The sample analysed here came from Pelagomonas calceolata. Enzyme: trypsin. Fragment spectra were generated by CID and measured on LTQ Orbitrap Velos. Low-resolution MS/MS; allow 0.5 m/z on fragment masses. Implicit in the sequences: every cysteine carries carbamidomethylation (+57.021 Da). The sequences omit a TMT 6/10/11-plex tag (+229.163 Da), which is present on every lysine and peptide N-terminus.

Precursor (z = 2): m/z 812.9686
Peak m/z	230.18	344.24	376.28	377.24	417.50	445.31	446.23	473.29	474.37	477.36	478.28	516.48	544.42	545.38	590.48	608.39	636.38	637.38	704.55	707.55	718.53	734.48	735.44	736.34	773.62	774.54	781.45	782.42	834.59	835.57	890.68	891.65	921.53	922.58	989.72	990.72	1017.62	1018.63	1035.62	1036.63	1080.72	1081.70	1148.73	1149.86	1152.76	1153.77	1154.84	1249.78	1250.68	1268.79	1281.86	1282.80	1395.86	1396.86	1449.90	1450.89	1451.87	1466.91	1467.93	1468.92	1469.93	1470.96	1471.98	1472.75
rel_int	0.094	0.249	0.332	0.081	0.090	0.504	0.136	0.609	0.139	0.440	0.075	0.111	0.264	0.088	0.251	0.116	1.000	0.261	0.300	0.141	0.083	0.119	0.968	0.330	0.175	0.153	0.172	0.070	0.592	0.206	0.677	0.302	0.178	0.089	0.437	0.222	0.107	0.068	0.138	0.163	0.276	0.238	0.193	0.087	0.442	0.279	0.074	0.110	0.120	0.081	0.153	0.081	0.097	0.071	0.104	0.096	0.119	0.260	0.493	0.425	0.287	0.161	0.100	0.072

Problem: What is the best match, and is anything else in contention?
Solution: NEYVVSNLTK (prob. 99%)

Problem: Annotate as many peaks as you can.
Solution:
b(1): 344.24
y(1): 376.28
y(1) 13C: 377.24
a(2): 445.31
b(2): 473.29
b(2) 13C: 474.37
y(2): 477.36
y(2) 13C: 478.28
y(3): 590.48
a(3): 608.39
b(3): 636.38
b(3) 13C: 637.38
y(4): 704.55
a(4): 707.55
b(4)-17: 718.53
b(4): 735.44
b(4) 13C: 736.34
b(5): 834.59
b(5) 13C: 835.57
y(6): 890.68
y(6) 13C: 891.65
b(6): 921.53
b(6) 13C: 922.58
y(7): 989.72
y(7) 13C: 990.72
b(7)-18: 1017.62
b(7): 1035.62
b(8): 1148.73
b(8) 13C: 1149.86
y(8): 1152.76
y(8) 13C: 1153.77
b(9): 1249.78
y(9): 1281.86
y(9) 13C: 1282.80

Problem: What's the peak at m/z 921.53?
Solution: What appears at m/z 921.53 is b(6), namely the first 6 residues (NEYVVS), charge 1+.

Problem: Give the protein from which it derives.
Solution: Uncharacterized protein (PCAL00307_LOCUS3406, A0A7S3ZMG6), residues 25 to 34.

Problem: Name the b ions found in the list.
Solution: b1, b2, b3, b4, b5, b6, b7, b8 and b9.

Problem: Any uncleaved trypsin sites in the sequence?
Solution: None were missed.